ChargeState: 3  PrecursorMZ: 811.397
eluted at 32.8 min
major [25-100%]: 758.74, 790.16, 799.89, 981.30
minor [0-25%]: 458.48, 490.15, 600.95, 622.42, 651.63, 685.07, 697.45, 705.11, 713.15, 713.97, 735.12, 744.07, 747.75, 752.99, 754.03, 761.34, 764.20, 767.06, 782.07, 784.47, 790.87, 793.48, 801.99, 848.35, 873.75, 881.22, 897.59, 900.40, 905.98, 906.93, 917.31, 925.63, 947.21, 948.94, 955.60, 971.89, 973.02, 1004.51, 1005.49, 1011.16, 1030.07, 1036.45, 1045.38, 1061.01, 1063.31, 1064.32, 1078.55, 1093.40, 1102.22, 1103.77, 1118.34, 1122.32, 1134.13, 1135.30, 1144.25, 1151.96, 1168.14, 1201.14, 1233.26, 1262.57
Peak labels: 622.42 -> y5 | 900.40 -> y7 | 1063.31 -> y8 | 600.95 -> y9²⁺ | 764.20 -> y12²⁺ | 981.30 -> y16²⁺ | 1102.22 -> y18²⁺ | 735.12 -> y18³⁺ | 1005.49 -> b10 | 767.06 -> b14²⁺ | 848.35 -> b15²⁺ | 905.98 -> b16²⁺ | 955.60 -> b17²⁺ | 758.74 -> y19³⁺ or b14-NH3²⁺
Ranked matches:
#1 SAANKGM[Oxidation]TEVLNHYYDVFQTK, near certain, 99%
PTMs: oxidation on M7
Theoretical neutral mass: 2431.1478 Da
Cleavages seen: 10 of 20
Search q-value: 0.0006

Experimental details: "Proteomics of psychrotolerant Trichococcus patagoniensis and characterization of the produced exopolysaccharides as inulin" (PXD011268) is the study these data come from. Biological source: Trichococcus patagoniensis. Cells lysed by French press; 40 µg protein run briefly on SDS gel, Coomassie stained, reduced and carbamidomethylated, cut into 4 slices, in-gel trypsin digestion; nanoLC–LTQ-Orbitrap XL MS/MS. The digestion used trypsin. Which fragmentation method? CID. Fragment tolerance: 0.5 m/z.